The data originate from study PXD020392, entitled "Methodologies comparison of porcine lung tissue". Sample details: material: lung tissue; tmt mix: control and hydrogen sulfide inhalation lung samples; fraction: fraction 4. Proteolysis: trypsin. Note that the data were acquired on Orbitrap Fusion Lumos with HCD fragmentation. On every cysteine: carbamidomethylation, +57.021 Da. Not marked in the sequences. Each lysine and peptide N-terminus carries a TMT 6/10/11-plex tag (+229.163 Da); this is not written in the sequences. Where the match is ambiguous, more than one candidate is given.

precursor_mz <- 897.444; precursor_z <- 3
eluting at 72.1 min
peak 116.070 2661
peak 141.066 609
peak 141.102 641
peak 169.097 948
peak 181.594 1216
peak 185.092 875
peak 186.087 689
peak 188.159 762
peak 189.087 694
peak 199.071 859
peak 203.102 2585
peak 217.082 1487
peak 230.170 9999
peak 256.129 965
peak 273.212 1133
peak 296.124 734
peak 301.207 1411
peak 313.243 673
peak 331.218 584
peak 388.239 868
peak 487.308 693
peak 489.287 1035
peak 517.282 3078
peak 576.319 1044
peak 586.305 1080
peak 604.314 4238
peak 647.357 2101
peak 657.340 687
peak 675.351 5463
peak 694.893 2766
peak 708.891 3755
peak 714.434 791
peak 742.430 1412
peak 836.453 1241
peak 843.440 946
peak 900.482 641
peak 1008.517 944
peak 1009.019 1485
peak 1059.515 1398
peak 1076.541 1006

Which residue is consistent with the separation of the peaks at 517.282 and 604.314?
The gap amounts to 87.032; the matching residue is serine (S) at residue mass 87.032.

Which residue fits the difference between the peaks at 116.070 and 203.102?
Taking the difference yields 87.032, in agreement with serine (S), residue mass 87.032.

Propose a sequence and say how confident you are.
{"ASESAPASEKPASAGTDANASESP": "99%"}

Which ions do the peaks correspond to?
y1 116.07, int(AP-CO) 141.10, int(AP) 169.10, y2-H2O 185.09, int(AN) 186.09, int(SE-CO) 189.09, int(SE-H2O) 199.07, y2 203.10, int(SE) 217.08, intact tag 230.17, int(SAP) 256.13, a1 273.21, b1 301.21, b2 388.24, int(EK) 487.31, a3 489.29, b3 517.28, a4 576.32, b4-H2O 586.31, b4 604.31, a5 647.36, b5-H2O 657.34, b5 675.35, b10²⁺ 708.89, int(PASEK) 742.43, b13²⁺ 836.45, b7 843.44, b15²⁺ 900.48, b17²⁺ 1008.52, b17²⁺ 13C 1009.02, b9 1059.52

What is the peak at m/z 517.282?
mz=517.282; ion=b3; description=the first 3 residues (ASE), charge 1+